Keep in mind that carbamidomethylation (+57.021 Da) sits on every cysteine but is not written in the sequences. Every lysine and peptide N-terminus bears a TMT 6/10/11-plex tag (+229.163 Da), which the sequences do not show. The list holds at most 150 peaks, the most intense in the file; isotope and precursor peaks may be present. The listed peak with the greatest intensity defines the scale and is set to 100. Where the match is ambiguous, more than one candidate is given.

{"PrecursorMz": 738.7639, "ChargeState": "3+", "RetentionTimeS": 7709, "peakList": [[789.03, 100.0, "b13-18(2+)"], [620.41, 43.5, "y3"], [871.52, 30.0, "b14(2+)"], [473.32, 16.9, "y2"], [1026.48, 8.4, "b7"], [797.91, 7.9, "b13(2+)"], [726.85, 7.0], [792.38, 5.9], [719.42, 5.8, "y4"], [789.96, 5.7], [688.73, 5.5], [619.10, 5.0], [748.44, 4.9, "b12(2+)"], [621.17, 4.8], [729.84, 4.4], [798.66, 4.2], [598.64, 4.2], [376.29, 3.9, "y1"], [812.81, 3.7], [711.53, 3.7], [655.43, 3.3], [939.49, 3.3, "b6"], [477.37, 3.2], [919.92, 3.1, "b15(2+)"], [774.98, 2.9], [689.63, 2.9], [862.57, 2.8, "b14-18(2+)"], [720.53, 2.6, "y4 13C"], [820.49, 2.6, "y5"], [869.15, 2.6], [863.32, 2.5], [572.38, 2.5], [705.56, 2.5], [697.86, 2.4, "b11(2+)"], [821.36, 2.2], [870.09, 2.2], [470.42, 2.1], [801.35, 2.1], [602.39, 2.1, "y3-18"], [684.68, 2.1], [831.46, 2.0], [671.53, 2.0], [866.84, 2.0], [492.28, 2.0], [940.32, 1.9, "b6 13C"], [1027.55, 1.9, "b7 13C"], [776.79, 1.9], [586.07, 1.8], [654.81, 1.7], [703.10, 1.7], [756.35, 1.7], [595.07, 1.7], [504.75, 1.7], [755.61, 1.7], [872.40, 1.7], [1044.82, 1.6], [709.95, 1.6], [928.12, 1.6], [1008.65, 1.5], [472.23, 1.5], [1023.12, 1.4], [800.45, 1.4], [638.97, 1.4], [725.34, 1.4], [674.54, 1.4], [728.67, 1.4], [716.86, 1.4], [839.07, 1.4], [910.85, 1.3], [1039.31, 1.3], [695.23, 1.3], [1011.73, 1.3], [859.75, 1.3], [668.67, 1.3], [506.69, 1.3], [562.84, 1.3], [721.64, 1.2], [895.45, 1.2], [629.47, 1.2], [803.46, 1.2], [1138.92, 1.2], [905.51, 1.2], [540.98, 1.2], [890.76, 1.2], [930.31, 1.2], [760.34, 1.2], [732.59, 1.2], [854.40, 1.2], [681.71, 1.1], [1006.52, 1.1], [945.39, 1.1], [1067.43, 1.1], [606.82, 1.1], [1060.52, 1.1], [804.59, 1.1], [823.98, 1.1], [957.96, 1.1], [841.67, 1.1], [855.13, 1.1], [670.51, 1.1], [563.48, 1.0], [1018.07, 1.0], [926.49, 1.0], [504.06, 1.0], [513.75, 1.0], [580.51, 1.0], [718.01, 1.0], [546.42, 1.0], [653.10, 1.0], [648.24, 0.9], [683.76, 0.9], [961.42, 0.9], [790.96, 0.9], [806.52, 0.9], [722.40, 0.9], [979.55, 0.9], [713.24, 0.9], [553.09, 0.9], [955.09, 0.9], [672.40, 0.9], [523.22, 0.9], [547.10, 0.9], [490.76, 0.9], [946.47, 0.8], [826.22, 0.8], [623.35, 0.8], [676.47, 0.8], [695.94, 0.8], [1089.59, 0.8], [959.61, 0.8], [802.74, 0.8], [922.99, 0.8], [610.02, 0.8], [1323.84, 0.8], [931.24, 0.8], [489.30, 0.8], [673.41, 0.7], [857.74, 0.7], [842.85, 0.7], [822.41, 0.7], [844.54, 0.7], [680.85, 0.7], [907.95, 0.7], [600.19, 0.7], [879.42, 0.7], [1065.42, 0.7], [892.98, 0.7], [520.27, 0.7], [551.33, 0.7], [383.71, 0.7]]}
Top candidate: LEPQELSPLSATVFPK
Match confidence: confident, 99%
Elemental formula: C97[13C]8H170N20[15N]2O29 | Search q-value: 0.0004 | Precursor neutral mass: 2213.270 Da

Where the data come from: organism=Homo sapiens. Recorded for this sample: fraction: 17. Proteins were cut into peptides with trypsin. Spectra from Orbitrap Fusion Lumos, fragmentation method CID. Fragment m/z values are accurate only to about 0.5.